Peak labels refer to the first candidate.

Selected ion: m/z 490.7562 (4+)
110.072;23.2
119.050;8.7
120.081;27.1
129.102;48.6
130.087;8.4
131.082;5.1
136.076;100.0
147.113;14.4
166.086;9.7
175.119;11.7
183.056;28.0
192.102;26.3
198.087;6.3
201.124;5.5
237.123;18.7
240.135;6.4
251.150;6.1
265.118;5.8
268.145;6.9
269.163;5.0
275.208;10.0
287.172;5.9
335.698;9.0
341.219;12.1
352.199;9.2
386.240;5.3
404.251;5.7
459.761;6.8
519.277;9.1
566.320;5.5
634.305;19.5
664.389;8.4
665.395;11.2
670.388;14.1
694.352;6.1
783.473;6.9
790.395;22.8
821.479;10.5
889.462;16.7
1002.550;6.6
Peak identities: y1 = 147.113, y2 = 275.208, y3 = 404.251, y4 = 519.277, y5 = 634.305, y7 = 790.395, y8 = 889.462, y9 = 1002.550, b2 = 265.118, y1-H2O = 129.102, y1-NH3 = 130.087, y3-H2O = 386.240, a2 = 237.123, internal HL = 251.150, internal ITH = 352.199, immonium H = 110.072, immonium Y = 136.076
Rank 1: YTNDITHLIVGVDDEKK, 0.99
Chemical formula: C86H138N22O30; Theoretical neutral mass: 1958.9949 Da; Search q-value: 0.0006; Neutral mass: 1958.996 Da; Residues the ladder does not order: Y1-T2, N3-L8, G11-V12

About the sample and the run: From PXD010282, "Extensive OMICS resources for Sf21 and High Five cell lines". The study's record names Spodoptera frugiperda and Trichoplusia ni. Experimental condition: strain: Sf21; material: cells; extract: tryptic peptides, high pH reversed-phase prefractionated; method: MaxQuant Andromeda peak list, HCD FTMS. Digest: trypsin. Fragment peaks have been charge-reduced to 1+ wherever their charge could be determined.